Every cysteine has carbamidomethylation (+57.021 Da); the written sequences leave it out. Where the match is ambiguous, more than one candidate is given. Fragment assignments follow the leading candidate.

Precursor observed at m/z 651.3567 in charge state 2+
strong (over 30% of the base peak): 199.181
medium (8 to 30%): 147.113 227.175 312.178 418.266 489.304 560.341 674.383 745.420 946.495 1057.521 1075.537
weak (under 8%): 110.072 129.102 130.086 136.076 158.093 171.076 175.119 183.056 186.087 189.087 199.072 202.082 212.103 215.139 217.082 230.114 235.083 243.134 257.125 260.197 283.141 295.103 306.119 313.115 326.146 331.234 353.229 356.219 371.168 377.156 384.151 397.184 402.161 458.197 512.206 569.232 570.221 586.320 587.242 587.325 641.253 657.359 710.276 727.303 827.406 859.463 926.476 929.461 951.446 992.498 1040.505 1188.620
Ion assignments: 147.113 [y1]; 260.197 [y2]; 331.234 [y3]; 418.266 [y4]; 489.304 [y5]; 560.341 [y6]; 674.383 [y7]; 745.420 [y8]; 859.463 [y9]; 946.495 [y10]; 1075.537 [y11]; 1188.620 [y12]; 227.175 [b2]; 356.219 [b3]; 129.102 [y1-H2O]; 130.086 [y1-NH3]; 657.359 [y7-NH3]; 929.461 [y10-NH3]; 1057.521 [y11-H2O]; 199.181 [a2]; 158.093 [int NA-CO]; 186.087 [int NA]; 189.087 [int ES-CO]; 199.072 [int ES-H2O]; 202.082 [int SN]; 212.103 [int AAS-H2O]; 215.139 [int IE-CO]; 217.082 [int ES]; 230.114 [int AAS]; 243.134 [int IE]; 257.125 [int ANA]; 371.168 [int NANA]; 402.161 [int ESNA]
Plausible peptides:
#1 LIESNANAASALK	99%
Formula: C55H96N16O20
Calculated monoisotopic mass: 1300.6987 Da
Precursor error: +0.1 ppm
Backbone bonds with an ion: 12 of 12
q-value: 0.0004

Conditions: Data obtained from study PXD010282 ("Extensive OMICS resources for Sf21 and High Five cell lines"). Species listed for the study: Spodoptera frugiperda and Trichoplusia ni. Conditions of this sample: strain: Sf21; material: cells; extract: tryptic peptides, high pH reversed-phase prefractionated; method: MaxQuant Andromeda peak list, HCD FTMS. Proteins were proteolysed with trypsin. Where isotope peaks gave a fragment's charge, it was converted to its singly charged m/z.